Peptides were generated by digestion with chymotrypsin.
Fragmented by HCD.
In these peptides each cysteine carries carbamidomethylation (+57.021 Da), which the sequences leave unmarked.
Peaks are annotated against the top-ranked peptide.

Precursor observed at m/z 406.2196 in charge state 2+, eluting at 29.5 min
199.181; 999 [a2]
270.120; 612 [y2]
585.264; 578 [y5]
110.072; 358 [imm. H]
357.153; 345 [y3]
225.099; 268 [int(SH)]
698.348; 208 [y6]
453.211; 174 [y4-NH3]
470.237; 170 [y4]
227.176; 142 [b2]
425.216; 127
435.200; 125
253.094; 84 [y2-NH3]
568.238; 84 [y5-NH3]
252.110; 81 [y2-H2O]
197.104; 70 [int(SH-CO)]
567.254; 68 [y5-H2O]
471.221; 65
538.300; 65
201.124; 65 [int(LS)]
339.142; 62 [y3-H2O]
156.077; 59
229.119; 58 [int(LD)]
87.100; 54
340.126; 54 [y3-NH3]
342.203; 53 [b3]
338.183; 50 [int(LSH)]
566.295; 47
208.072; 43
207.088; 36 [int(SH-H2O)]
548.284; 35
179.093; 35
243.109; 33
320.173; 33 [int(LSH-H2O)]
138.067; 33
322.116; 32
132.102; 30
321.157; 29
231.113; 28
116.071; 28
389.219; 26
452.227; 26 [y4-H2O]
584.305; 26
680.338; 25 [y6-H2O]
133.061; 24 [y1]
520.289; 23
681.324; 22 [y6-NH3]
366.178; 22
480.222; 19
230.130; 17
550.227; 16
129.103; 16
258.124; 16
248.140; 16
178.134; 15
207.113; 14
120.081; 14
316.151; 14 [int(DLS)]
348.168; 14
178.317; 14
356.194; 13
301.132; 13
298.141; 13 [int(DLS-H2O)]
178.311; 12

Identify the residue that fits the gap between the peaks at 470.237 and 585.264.
Measured gap 115.027 versus residue mass 115.027: a match to aspartate (D).

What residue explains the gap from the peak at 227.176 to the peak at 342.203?
The separation is 115.027, consistent with aspartate (D) at residue mass 115.027.

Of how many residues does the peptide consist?
The peptide is 7 residues long.

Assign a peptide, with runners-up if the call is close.
LLDLSHN 90%